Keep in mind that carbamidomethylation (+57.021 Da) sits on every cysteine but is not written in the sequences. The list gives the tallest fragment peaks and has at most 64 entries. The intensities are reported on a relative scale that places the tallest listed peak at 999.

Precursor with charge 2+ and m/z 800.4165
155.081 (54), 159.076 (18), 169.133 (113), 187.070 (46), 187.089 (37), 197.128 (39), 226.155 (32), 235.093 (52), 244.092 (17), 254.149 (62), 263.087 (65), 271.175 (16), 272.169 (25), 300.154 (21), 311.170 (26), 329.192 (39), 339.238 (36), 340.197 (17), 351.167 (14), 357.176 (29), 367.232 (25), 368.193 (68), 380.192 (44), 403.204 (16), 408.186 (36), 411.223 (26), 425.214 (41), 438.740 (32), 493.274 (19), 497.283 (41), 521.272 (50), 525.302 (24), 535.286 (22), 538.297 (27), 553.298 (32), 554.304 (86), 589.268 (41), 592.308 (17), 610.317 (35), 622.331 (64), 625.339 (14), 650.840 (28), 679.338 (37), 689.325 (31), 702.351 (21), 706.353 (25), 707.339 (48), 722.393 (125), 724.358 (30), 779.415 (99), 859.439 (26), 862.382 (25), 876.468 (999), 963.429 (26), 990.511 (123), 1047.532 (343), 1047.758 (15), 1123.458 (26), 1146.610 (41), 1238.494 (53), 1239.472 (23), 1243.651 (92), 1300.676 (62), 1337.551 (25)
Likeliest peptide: GELGPVGNPGPAGPAGPR, confident
Mods: none
Molecular formula: C69H110N22O22
Matched intensity: 79%
Cleavages seen: 14 of 17
From protein: Collagen alpha-2(I) chain (Col1a2, Q01149)
Residues: 271-288
Order not fixed by the main ion series: G1-E2, P14-A15, P17-R18
Marked peaks:
* 155.08 = int. GP
* 159.08 = a2+
* 169.13 = int. PV-CO
* 187.07 = b2+
* 197.13 = int. PV
* 254.15 = int. GPV
* 272.17 = y2+
* 300.15 = b3+
* 311.17 = int. GPVG
* 329.19 = y3+
* 357.18 = b4+
* 367.23 = int. LGPV
* 368.19 = int. PVGN
* 380.19 = int. PGPAG
* 438.74 = y10++
* 497.28 = y5+
* 525.30 = a6+
* 535.29 = b6-H2O+
* 553.30 = b6+
* 554.30 = y6+
* 592.31 = b7-H2O+
* 610.32 = b7+
* 622.33 = y14++
* 625.34 = y7+
* 650.84 = y15++
* 706.35 = b8-H2O+
* 707.34 = b8-NH3+
* 722.39 = y8+
* 724.36 = b8+
* 779.42 = y9+
* 859.44 = y10-NH3+
* 876.47 = y10+
* 990.51 = y11+
* 1047.53 = y12+
* 1146.61 = y13+
* 1243.65 = y14+
* 1300.68 = y15+

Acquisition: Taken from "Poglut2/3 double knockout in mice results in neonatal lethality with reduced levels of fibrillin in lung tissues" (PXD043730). organism=Mus musculus. Digestion: trypsin. Fragment spectra were generated by HCD and measured on Q Exactive.